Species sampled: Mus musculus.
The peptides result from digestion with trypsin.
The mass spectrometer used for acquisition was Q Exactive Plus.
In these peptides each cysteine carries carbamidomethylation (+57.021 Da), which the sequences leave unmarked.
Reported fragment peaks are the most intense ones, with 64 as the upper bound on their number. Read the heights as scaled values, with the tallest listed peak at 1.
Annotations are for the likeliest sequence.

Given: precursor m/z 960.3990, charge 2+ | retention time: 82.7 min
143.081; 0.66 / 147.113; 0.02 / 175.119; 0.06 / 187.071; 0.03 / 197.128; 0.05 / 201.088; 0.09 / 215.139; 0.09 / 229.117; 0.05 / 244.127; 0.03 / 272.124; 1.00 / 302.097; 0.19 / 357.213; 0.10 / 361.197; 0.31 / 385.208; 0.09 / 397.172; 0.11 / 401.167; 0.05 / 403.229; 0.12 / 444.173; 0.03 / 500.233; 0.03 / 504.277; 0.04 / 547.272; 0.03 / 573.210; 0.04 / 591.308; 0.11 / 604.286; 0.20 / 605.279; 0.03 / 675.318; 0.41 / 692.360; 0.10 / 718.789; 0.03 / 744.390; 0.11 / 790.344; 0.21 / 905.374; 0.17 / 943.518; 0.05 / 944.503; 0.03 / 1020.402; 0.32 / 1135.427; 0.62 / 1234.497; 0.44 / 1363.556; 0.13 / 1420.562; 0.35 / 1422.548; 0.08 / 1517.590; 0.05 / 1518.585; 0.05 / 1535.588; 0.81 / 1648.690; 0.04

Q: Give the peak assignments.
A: 175.119 (y1), 361.197 (y2), 604.286 (y5), 675.318 (y6), 790.344 (y7), 905.374 (y8), 1020.402 (y9), 1135.427 (y10), 1234.497 (y11), 1420.562 (y13), 1535.588 (y14), 143.081 (b2), 272.124 (b3), 385.208 (b4), 500.233 (b5), 1517.590 (y14-18), 244.127 (a3), 357.213 (a4), 187.071 (int. GE), 201.088 (int. AE), 229.117 (int. IN[Deamidated]), 302.097 (int. N[Deamidated]GE), 401.167 (int. N[Deamidated]GEV), 1518.585 (y14-18 M+1)

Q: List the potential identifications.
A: AAEIN[Deamidated]GEVDDDDAGGEWR 0.99